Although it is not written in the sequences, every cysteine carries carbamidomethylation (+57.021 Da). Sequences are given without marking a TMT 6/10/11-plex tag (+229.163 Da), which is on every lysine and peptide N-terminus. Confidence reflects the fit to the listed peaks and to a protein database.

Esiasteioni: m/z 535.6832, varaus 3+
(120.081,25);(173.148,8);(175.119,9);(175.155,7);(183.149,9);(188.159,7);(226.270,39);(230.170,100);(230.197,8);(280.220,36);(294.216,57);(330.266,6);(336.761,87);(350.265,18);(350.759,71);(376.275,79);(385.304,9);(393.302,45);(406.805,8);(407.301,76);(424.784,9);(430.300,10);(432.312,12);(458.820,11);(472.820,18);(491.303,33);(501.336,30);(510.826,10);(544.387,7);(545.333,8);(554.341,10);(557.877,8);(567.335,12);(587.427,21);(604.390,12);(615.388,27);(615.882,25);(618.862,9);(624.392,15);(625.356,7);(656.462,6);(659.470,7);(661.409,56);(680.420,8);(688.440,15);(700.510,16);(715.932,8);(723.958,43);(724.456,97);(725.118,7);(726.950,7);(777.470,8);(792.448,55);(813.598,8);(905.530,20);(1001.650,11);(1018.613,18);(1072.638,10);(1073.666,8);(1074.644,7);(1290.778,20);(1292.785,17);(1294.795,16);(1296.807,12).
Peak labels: 376.275 y1 +K; 491.303 y2 +D; 604.390 y3 +L; 661.409 y4 +G; 792.448 y5 +M; 905.530 y6 +I; 1018.613 y7 +I; 587.427 b1 +K; 294.216 b1^2; 700.510 b2 +I; 350.759 b2^2; 813.598 b3 +I; 407.301 b3^2; 472.820 b4^2 +M; 1001.650 b5 +G; 501.336 b5^2; 557.877 b6^2 +L; 615.388 b7^2 +D; 230.170 whole tag
Best candidate: KIIMGLDK
Probability correct: 0.99
Calculated mass: 1604.0304 Da
Error: -1.6 ppm
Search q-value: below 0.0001
Protein: Nuclear cap-binding protein subunit 2 (NCBP2, P52298)
Residues: 68-75
Order not fixed by the main ion series: none

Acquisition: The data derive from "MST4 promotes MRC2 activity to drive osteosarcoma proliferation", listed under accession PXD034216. The sample was sourced from Homo sapiens. Sample conditions: strain: SaOS-2; material: osteosarcoma cells; tmt mix: MST4 overexpression and empty vector control, three replicates each. Peptides were produced with trypsin as the protease. The measurements used Orbitrap Fusion as the mass spectrometer and HCD for fragmentation.